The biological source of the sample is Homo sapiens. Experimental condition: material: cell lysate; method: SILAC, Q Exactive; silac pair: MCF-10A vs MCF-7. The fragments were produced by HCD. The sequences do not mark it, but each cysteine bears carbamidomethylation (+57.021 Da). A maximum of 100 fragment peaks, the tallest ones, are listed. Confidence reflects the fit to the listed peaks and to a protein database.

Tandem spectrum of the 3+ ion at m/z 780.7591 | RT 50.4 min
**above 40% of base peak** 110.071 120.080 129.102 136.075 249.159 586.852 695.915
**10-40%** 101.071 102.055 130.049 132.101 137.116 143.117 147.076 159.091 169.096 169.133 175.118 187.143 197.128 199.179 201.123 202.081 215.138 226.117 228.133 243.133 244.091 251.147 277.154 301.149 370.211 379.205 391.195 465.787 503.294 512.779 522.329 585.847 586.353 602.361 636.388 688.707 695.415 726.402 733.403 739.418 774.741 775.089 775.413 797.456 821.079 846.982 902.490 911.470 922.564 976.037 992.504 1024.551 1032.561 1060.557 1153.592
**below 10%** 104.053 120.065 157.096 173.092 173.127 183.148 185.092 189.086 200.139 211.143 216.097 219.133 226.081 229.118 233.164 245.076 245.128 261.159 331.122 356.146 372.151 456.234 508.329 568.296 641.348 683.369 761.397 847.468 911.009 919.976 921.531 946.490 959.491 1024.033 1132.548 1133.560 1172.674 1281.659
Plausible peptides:
* YLNEQVKAIKELGDHVTNLR (0.99)
Molecular formula: C103H170N30O32 | Mass error: -1.8 ppm | Intensity explained: 39% | Bonds covered: 16 of 19 | Protein match: Ferritin heavy chain (FTH1, P02794) | Order taken from the database: G13-D14, T17-L19
Fragment assignments: {"Q immonium": 101.07, "E immonium": 102.06, "H immonium": 110.07, "Y immonium": 136.08, "y1": 175.12, "a2": 249.16, "b2": 277.15, "y6^2": 370.21, "NEQ internal": 372.15, "b3": 391.20, "y8^2": 456.23, "y4": 503.29, "y9^2": 512.78, "y10-H2O^2": 568.30, "y5": 602.36, "y11^2": 641.35, "y18^3": 688.71, "y19^3": 726.40, "y13^2": 733.40, "y6": 739.42, "precursor-NH3^3": 775.09, "y14^2": 797.46, "y15^2": 846.98, "y16^2": 911.01, "y8": 911.47, "b8": 946.49, "y9": 1024.55, "y18^2": 1032.56, "y10": 1153.59}